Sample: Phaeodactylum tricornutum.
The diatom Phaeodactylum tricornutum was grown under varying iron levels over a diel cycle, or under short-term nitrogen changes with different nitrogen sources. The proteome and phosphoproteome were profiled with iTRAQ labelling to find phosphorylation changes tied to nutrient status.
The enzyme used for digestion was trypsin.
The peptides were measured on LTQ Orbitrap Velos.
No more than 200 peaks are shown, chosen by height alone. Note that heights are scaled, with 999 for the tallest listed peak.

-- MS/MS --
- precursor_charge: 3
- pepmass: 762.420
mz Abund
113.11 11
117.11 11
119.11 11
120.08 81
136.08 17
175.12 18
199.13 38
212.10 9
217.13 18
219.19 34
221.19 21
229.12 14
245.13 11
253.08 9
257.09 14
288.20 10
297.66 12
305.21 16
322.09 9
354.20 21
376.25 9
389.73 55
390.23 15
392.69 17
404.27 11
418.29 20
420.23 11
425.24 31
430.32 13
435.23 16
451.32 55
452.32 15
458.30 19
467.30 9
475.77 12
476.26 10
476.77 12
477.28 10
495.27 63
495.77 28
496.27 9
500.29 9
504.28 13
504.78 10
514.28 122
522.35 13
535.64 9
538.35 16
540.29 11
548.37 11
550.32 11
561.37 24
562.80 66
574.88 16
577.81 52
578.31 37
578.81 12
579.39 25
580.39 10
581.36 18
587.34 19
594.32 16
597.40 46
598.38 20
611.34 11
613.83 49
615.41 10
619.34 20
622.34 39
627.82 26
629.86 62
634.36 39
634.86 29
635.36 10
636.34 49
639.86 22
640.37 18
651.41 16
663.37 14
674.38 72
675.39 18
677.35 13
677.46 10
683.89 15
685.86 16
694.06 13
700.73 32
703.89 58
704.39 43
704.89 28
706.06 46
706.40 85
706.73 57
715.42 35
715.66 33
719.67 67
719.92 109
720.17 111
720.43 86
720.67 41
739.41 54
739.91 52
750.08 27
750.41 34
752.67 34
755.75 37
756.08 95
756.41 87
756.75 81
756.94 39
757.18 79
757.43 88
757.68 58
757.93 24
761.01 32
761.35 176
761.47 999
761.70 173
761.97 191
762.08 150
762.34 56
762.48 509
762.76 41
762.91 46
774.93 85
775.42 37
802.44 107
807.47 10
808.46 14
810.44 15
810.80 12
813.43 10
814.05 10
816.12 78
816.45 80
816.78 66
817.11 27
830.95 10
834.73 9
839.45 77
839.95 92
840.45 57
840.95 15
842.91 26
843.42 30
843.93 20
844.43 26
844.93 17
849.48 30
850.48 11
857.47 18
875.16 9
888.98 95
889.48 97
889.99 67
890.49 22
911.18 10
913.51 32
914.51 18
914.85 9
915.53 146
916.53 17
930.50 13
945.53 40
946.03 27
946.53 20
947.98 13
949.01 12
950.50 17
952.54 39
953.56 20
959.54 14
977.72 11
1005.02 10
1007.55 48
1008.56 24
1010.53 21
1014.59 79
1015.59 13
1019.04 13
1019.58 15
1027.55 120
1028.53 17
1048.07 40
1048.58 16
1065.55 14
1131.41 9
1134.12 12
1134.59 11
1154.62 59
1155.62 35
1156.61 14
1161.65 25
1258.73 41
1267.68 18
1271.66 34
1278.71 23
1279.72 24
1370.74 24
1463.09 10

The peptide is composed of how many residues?
Its length is 17 residues.

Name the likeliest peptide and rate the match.
(itraq8)-LYFANNPFVIQSEAVLR (99%)

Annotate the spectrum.
- 915.53: y8
- 1027.55: b6
- 802.44: y7
- 1014.59: y9
- 674.38: y6
- 629.86: y11²⁺
- 1258.73: y11
- 1271.66: b8
- 913.51: b5
- 1161.65: y10
- 1370.74: b9
- 1010.53: b6-NH3
- 418.29: b1
- 587.34: y5
- 914.51: b5 M+1
- 175.12: y1
- 675.39: y6 M+1
- 581.36: b2
- 136.08: imm Y
- 916.53: y8 M+1
- 305.21: cleaved tag
- 1015.59: y9 M+1
- 119.11: reporter
- 117.11: reporter
- 113.11: reporter
- 288.20: y2

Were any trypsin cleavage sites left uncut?
Zero missed sites.

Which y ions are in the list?
y1, y2, y5, y6, y7, y8, y9, y10 and y11.